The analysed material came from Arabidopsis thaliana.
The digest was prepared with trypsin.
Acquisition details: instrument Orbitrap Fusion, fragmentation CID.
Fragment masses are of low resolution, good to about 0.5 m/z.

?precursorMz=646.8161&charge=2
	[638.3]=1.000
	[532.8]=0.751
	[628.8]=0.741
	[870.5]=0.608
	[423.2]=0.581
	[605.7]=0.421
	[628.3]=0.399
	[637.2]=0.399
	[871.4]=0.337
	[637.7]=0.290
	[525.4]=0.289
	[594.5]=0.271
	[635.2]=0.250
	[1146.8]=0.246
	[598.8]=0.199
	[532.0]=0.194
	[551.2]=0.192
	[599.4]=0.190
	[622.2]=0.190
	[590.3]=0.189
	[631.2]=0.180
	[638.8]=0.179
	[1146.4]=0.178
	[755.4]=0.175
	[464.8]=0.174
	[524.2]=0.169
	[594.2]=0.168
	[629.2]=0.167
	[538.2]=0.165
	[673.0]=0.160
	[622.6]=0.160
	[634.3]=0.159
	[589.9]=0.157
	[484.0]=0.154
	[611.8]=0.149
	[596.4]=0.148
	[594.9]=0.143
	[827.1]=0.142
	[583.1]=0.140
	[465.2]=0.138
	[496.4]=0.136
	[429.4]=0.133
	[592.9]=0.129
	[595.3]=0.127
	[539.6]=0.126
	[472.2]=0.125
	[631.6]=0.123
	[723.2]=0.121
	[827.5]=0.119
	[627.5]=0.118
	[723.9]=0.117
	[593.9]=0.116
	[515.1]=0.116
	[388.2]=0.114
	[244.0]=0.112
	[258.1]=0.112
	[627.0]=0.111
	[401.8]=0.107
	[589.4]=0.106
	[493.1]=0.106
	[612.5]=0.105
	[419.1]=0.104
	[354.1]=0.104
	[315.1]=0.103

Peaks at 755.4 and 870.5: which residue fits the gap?
The spacing comes out at 115.1. That corresponds to aspartate (D), residue mass 115.0.

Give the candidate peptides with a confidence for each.
NEAVRGQDFEK
Assignment confidence: 0.99

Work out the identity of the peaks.
* 244.0 = b2
* 315.1 = b3
* 423.2 = y3
* 525.4 = y9^2
* 538.2 = y4
* 589.9 = y10^2
* 627.5 = b6
* 638.3 = prec-H2O^2
* 755.4 = b7
* 870.5 = b8
* 871.4 = b8 13C
* 1146.4 = b10